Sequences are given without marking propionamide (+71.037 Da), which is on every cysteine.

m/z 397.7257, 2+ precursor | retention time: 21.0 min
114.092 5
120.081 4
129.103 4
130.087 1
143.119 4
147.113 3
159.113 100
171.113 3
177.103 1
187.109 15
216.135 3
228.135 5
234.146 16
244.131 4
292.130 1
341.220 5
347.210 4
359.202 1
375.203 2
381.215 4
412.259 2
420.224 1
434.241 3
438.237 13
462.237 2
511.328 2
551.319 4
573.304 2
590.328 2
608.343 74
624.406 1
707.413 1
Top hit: SVGLGFSK (0.99)
Mods: none
Molecular formula: C36H59N9O11
Precursor mass error: +4.3 ppm
Bond coverage: 7 of 7
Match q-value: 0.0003
Stretches of unproven order: none
Ion assignments: 120.081 is immonium F | 129.103 is y1-H2O | 130.087 is y1-NH3 | 147.113 is y1 | 159.113 is a2 | 187.109 is b2 | 216.135 is a3 | 228.135 is internal GLG | 234.146 is y2 | 244.131 is b3 | 292.130 is internal GFS | 375.203 is internal GLGF | 381.215 is y3 | 420.224 is y4-H2O | 438.237 is y4 | 551.319 is y5 | 590.328 is y6-H2O | 608.343 is y6 | 707.413 is y7
Apparently also in the isolation window: GLIVAPPK/2 at m/z 397.76, with 171.113 is b2 | 341.220 is y3 | 412.259 is y4 | 511.328 is y5 | 624.406 is y6

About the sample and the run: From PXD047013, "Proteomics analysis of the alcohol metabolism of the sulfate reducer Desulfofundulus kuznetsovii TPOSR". Species sampled: Desulfofundulus sp. TPOSR. Sample conditions: strain: TPOSR (DSM 110707); genome: GCF_011393055.1; material: cells; treatment: lactate (20 mM) as electron donor; time: mid-exponential phase. The proteins had been digested by trypsin. For these measurements the instrument was Orbitrap Exploris 480 and fragmentation was done by HCD.